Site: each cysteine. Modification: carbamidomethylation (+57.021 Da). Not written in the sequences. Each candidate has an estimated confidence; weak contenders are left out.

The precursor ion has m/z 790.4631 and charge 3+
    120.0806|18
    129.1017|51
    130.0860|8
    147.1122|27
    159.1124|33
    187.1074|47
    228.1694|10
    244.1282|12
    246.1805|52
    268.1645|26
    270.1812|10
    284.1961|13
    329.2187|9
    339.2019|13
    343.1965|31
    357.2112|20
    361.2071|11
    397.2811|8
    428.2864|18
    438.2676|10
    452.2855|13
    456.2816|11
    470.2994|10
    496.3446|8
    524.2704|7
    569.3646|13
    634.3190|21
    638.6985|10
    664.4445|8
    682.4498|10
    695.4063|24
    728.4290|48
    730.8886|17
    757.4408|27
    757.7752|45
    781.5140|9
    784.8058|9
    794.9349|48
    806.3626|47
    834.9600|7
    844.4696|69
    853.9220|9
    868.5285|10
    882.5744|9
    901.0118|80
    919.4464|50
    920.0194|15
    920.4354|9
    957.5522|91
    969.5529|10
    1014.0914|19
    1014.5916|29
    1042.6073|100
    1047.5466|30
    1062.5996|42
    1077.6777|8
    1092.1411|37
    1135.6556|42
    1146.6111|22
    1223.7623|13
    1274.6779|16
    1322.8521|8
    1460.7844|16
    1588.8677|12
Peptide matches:
1) VSVGLLLVKSVQVKLGDSWDVK (confidence 99%)
Modifications: none | Elemental formula: C109H185N27O31 | Theoretical neutral mass: 2368.3730 Da | Intensity explained: 90% | Precursor neutral mass: 2368.367 Da | Residues the ladder does not order: S10-V11, G16-D17, S18-W19
Assignments:
m/z 147.1122: y1
m/z 246.1805: y2
m/z 361.2071: y3
m/z 634.3190: y5
m/z 806.3626: y7
m/z 919.4464: y8
m/z 1047.5466: y9
m/z 524.2704: y9++
m/z 1146.6111: y10
m/z 1274.6779: y11
m/z 1460.7844: y13
m/z 730.8886: y13++
m/z 1588.8677: y14
m/z 794.9349: y14++
m/z 844.4696: y15++
m/z 901.0118: y16++
m/z 957.5522: y17++
m/z 1014.0914: y18++
m/z 1042.6073: y19++
m/z 695.4063: y19+++
m/z 1092.1411: y20++
m/z 728.4290: y20+++
m/z 1135.6556: y21++
m/z 757.4408: y21+++
m/z 187.1074: b2
m/z 343.1965: b4
m/z 456.2816: b5
m/z 569.3646: b6
m/z 682.4498: b7
m/z 781.5140: b8
m/z 1223.7623: b12
m/z 1322.8521: b13
m/z 868.5285: b17++
m/z 1062.5996: b20++
m/z 129.1017: y1-H2O
m/z 130.0860: y1-NH3
m/z 228.1694: y2-H2O
m/z 268.1645: b3-H2O
m/z 438.2676: b5-H2O
m/z 664.4445: b7-H2O
m/z 159.1124: a2
m/z 428.2864: a5
m/z 244.1282: SVG internal
m/z 270.1812: VGL internal
m/z 284.1961: GLL internal
m/z 357.2112: SVGL internal
m/z 397.2811: GLLL internal
m/z 757.7752: y21+++ iso1
m/z 1014.5916: y18++ iso1

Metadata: The sample under study is from Homo sapiens. Enzyme used for proteolysis: trypsin. Dissociation method: HCD.